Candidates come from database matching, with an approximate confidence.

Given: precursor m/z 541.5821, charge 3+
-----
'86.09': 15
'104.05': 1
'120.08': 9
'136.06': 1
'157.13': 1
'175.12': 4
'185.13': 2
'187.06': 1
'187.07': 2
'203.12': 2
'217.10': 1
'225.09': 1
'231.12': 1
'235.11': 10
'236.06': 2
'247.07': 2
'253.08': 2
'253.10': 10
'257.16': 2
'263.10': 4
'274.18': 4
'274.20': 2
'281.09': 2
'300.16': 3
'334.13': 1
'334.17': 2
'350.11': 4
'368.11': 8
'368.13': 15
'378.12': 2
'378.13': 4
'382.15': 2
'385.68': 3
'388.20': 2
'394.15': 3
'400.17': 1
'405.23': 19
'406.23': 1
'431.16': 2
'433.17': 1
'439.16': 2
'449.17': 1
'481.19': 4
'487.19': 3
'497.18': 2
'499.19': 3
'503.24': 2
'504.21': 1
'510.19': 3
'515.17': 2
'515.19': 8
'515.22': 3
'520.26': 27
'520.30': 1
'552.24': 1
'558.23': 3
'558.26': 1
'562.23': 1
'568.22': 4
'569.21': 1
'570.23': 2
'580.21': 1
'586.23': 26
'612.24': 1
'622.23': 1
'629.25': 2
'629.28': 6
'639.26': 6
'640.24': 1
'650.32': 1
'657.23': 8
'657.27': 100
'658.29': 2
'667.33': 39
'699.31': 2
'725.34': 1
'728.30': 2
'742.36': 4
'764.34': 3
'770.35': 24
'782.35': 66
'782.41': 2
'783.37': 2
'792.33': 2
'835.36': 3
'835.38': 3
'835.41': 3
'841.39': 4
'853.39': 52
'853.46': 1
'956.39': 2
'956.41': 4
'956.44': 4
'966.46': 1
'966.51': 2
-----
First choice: DHDFAAIADFDMVR (near certain, 99%)
Chemical formula: C71H103N19O23S
Theoretical neutral mass: 1621.7195 Da
Error: +3.1 ppm
Intensity explained: 81%
Cleavages seen: 11 of 13
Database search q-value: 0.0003
Protein: Purine nucleoside phosphorylase DeoD-type (deoD, P0ABP9)
Assigned peaks: {"175.12": "y1 +R", "405.23": "y3 +MV", "203.12": "y3^2", "520.26": "y4 +D", "667.33": "y5 +F", "334.17": "y5^2", "782.35": "y6 +D", "853.39": "y7 +A", "966.46": "y8 +I", "253.10": "b2 +DH", "368.13": "b3 +D", "515.19": "b4 +F", "586.23": "b5 +A", "657.27": "b6 +A", "770.35": "b7 +I", "385.68": "b7^2", "841.39": "b8 +A", "956.41": "b9 +D", "552.24": "b10^2 +F", "257.16": "y2-NH3", "388.20": "y3-NH3", "503.24": "y4-NH3", "764.34": "y6-H2O", "835.38": "y7-H2O", "350.11": "b3-H2O", "497.18": "b4-H2O", "568.22": "b5-H2O", "639.26": "b6-H2O", "225.09": "a2", "742.36": "a7", "185.13": "int(AI)", "187.07": "int(AD)", "231.12": "int(MV)", "235.11": "int(DF-CO)", "263.10": "int(DF)", "300.16": "int(IAD)", "378.13": "int(DFD)", "394.15": "int(FDM)", "449.17": "int(ADFD)", "86.09": "L/I immonium", "120.08": "F immonium"}

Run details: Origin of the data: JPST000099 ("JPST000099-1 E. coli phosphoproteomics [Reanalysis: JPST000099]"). The sample was taken from Escherichia coli. Recorded for this sample: extract: phosphopeptide enrichment. The sample was digested using trypsin. Spectrometer: TripleTOF 5600.